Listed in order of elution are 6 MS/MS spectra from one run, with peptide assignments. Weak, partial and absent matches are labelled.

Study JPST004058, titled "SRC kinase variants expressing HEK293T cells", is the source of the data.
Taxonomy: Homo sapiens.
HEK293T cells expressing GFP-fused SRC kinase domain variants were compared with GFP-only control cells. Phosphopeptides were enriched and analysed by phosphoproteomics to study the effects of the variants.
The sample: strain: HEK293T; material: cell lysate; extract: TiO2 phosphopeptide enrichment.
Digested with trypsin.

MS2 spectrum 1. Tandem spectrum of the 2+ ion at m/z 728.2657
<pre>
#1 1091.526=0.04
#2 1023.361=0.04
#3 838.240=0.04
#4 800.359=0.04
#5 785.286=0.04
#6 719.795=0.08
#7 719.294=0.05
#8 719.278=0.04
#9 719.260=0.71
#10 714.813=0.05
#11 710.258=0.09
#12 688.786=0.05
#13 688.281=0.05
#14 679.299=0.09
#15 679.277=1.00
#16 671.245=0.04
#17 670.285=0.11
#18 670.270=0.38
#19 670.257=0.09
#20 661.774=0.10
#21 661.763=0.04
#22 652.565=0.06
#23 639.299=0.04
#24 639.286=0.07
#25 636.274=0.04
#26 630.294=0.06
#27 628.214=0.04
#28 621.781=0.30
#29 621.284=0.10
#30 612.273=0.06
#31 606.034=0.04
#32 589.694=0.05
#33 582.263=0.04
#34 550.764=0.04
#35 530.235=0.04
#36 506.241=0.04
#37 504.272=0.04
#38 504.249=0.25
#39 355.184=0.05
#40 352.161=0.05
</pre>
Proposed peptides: {"ERS(+79.97)SSASS(+79.97)PEMK": 0.25, "ERSSS(+79.97)ASS(+79.97)PEMK": 0.20, "ERSS(+79.97)SASS(+79.97)PEMK": 0.20, "ERSSSAS(+79.97)S(+79.97)PEMK": 0.20}
Source protein: Serine/arginine repetitive matrix protein 2 (SRRM2, Q9UQ35)
Fragment matches for the first candidate: 504.249: y4; 671.245: y5; 785.286: b7; 589.694: b10++; 679.277: prec-H3PO4++; 719.260: prec-H2O++

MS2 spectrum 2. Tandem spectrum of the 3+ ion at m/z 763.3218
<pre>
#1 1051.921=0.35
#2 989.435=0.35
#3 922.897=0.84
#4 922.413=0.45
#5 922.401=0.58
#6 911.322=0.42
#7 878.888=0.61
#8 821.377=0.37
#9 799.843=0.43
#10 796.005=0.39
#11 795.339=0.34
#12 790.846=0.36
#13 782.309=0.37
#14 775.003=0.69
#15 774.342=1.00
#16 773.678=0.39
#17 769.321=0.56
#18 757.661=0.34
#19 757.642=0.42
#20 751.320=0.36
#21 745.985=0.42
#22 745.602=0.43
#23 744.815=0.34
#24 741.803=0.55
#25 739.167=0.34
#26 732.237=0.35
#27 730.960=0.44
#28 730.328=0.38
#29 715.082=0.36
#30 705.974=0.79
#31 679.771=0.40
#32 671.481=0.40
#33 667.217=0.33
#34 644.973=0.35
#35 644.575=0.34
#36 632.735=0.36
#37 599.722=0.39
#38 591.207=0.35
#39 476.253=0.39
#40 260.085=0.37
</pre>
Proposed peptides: {"DGSGGASGTLQPSS(+79.97)GGGSSNSRER": 0.15, "DGSGGASGTLQPS(+79.97)SGGGSSNSRER": 0.15, "DGSGGASGTLQPSSGGGSSNS(+79.97)RER": 0.10, "DGSGGASGTLQPSSGGGS(+79.97)SNSRER": 0.10}
Fragment matches for the first candidate: 799.843: y15++; 878.888: y17++; 922.401: y18++; 705.974: y22+++; 260.085: b3; 989.435: y10-NH3; 790.846: y15-H2O++; 757.642: prec-NH3+++; 922.897: y18++ iso1

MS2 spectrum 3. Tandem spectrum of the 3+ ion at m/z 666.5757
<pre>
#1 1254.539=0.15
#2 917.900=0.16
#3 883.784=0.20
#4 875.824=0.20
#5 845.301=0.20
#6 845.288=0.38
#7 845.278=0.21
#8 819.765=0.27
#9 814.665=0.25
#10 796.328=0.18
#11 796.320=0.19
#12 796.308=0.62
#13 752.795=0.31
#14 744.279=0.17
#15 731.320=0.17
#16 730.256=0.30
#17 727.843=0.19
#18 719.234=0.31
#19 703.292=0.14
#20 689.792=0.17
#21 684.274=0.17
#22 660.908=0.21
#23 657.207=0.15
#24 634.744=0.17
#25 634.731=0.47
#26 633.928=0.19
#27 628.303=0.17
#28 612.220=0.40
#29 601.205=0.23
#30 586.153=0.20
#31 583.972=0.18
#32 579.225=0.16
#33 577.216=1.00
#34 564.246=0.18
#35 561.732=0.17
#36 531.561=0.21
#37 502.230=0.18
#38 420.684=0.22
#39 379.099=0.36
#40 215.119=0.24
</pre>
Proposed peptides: {"Y(+79.97)YSHVDYRDY(+79.97)DEGR": 0.70, "YY(+79.97)SHVDYRDY(+79.97)DEGR": 0.20}
Source protein: Periphilin-1 (PPHLN1, Q8NEY8)
Fragment matches for the first candidate: 719.234: y5; 577.216: y8++; 634.731: y9++; 684.274: y10++; 752.795: y11++; 796.308: y12++; 730.256: b5; 845.288: b6; 883.784: b12++; 744.279: y11-NH3++; 379.099: a2

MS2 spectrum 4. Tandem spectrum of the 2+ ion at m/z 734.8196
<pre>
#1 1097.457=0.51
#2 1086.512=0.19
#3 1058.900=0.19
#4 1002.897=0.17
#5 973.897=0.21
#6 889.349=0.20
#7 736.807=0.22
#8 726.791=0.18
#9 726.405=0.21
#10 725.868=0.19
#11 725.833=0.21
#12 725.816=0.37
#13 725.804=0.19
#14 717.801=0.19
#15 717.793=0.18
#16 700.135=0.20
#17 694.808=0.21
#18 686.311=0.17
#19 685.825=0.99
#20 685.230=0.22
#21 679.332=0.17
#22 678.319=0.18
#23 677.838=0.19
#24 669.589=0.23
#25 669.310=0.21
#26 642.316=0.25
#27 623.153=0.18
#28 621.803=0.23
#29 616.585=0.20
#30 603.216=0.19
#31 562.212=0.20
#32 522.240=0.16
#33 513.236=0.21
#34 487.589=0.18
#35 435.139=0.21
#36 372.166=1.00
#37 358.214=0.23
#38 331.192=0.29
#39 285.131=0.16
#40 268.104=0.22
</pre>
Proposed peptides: {"FHSPSTTWS(+79.97)PNK": 0.50, "FHSPS(+79.97)TTWSPNK": 0.20, "FHSPSTT(+79.97)WSPNK": 0.10, "FHSPST(+79.97)TWSPNK": 0.10}
Source protein: Protein SCAF11 (SCAF11, Q99590)
Fragment matches for the first candidate: 358.214: y3; 1097.457: y9; 285.131: b2; 372.166: b3; 1086.512: y10-H3PO4; 685.825: prec-H3PO4++; 725.816: prec-H2O++

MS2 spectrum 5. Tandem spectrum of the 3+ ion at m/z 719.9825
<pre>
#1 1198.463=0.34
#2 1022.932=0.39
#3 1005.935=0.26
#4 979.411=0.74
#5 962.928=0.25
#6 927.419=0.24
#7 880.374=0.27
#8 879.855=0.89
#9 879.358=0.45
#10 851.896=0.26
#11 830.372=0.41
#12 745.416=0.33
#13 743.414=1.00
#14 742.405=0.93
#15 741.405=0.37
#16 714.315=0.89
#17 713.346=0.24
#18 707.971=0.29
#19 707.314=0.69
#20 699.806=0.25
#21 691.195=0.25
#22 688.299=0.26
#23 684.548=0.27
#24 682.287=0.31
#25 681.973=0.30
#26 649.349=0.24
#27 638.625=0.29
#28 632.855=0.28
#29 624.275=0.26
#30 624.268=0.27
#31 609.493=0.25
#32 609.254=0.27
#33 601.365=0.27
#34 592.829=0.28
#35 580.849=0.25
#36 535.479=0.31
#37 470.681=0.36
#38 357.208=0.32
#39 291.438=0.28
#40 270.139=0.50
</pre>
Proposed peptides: {"LSSLGEEMREDGLS(+79.97)PNESK": 0.55}
Fragment matches: 879.358: y15++; 624.268: y16+++; 979.411: y17++; 1022.932: y18++; 682.287: y18+++; 624.275: b11++; 830.372: y15-H3PO4++; 714.315: prec-NH3+++; 879.855: y15++ iso1

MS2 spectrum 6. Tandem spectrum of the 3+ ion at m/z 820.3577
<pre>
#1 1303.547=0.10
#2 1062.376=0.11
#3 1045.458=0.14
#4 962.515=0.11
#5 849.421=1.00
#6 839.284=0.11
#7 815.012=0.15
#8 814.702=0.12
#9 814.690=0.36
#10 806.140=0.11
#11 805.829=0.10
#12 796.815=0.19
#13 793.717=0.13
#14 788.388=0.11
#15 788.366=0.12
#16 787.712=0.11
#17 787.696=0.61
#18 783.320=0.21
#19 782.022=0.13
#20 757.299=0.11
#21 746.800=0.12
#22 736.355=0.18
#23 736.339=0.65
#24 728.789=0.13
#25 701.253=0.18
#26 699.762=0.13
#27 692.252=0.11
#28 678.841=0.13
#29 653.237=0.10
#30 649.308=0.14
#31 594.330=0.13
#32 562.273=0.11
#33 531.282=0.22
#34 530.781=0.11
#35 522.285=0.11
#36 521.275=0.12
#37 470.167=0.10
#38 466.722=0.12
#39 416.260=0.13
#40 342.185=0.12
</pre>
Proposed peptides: {"SSKLS(+79.97)DTTEY(+79.97)QPILSSYSHR": 0.30, "S(+79.97)SKLSDTTEY(+79.97)QPILSSYSHR": 0.25, "SS(+79.97)KLSDTTEY(+79.97)QPILSSYSHR": 0.10}
Fragment matches for the first candidate: 562.273: y4; 649.308: y5; 736.339: y6; 849.421: y7; 962.515: y8; 805.829: b13++; 521.275: y9-H2O++; 692.252: b11-NH3++; 796.815: b13-H2O++; 787.696: prec-H3PO4+++; 814.690: prec-NH3+++